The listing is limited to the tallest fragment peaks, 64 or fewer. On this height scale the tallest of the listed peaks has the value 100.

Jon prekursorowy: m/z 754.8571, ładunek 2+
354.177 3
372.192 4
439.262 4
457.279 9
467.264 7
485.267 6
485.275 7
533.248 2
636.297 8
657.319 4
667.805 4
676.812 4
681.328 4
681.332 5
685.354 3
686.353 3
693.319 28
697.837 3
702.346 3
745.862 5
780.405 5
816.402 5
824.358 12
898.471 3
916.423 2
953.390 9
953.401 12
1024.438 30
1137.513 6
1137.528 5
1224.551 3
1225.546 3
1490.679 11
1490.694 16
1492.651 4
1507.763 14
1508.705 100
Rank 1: VGQSIAEMGSTGTDR (99%)
Monoisotopic mass: 1507.6937 Da | Precursor error: +4.0 ppm | Bond coverage: 8 of 14 | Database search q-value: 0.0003 | Order taken from the database: V1-G2, S10-R15
Annotated peaks:
636.297,y6
693.319,y7 +G
824.358,y8 +M
953.401,y9 +E
1024.438,y10 +A
1137.513,y11 +I
1224.551,y12 +S
676.812,y13^2 +Q
372.192,b4
485.275,b5 +I
685.354,b7 +AE
816.402,b8 +M
667.805,y13-18^2
354.177,b4-18
467.264,b5-18
457.279,a5
745.862,p-18^2
1508.705,p
1225.546,y12 13C
Likely interfering peptide: ISGGGGEVAVAGSQYR (2+), giving b8 657.319, y6 681.332, y7 780.405, b11 898.471

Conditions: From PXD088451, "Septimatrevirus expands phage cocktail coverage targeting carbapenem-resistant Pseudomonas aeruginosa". The digest was prepared with trypsin. MS/MS acquired on timsTOF HT.